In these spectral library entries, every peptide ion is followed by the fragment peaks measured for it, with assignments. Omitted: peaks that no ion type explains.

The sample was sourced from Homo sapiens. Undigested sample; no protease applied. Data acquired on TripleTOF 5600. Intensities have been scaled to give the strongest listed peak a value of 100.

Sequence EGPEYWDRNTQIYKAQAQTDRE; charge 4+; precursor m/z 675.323
136.075|49 <imm(Y)>
227.102|76 <internal-PE>
266.112|41 <b3-H2O>
292.168|21 <internal-YK>
304.165|47 <y2>
390.168|22 <internal-PEY>
395.162|47 <b4-H2O>
648.301|40 <y5>
708.341|36 <y17 3+>
719.330|44 <y6>
762.710|44 <y18 3+>
847.386|30 <y7>
918.426|100 <y8>
1046.515|46 <y9>
1209.594|31 <y10>
1322.713|33 <y11>
1450.719|22 <y12>
2105.038|29 <y17-H2O>
2123.039|36 <y17>
Confidence: 99%

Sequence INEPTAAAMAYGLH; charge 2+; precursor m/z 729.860
156.083|20 <y1>
211.106|21 <b2-NH3>
228.136|32 <b2>
326.175|26 <y3>
329.177|12 <a3>
341.190|14 <internal-PTAA>
357.183|18 <b3>
489.249|36 <y4>
551.770|15 <y11 2+>
560.277|41 <y5>
691.330|39 <y6>
762.370|51 <y7>
833.414|43 <y8>
904.450|40 <y9>
1005.491|21 <y10>
1102.536|100 <y11>
1213.551|14 <y12-H2O>
Confidence: 99%

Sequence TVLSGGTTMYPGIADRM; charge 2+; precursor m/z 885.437
173.131|32 <a2>
201.125|43 <b2>
306.161|22 <y2>
742.363|26 <y7-NH3>
759.384|82 <y7>
922.448|58 <y8>
1053.482|24 <y9>
1154.523|46 <y10>
1255.581|23 <y11>
1312.612|33 <y12>
1369.637|66 <y13>
1438.641|27 <y14-H2O>
1456.667|100 <y14>
Confidence: 99%

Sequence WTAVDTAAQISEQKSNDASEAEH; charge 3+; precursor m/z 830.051
156.074|63 <y1>
159.089|68 <imm(W)>
288.124|46 <b2>
341.156|43 <b3-H2O>
356.155|57 <y3>
359.162|42 <b3>
387.186|44 <internal-TAVD>
458.232|29 <b4>
572.252|25 <y5>
643.256|26 <y6>
758.313|29 <y7>
872.345|27 <y8>
959.377|62 <y9>
1015.955|62 <y19 2+>
1065.510|31 <y20 2+>
1087.460|40 <y10>
1101.005|92 <y21 2+>
1413.604|31 <y13-H2O>
1431.619|100 <y13>
Confidence: 99%

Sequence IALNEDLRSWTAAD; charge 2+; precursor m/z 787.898
185.130|34 <b2>
919.462|62 <y8>
1034.487|65 <y9>
1163.545|34 <y10>
1198.604|49 <b10>
1260.541|21 <y11-NH3>
1277.582|100 <y11>
1299.636|50 <b11>
1390.680|37 <y12>
1461.687|23 <y13>
Confidence: 95%
Alternatives: LALNEDLRSWTAAD, probability 5%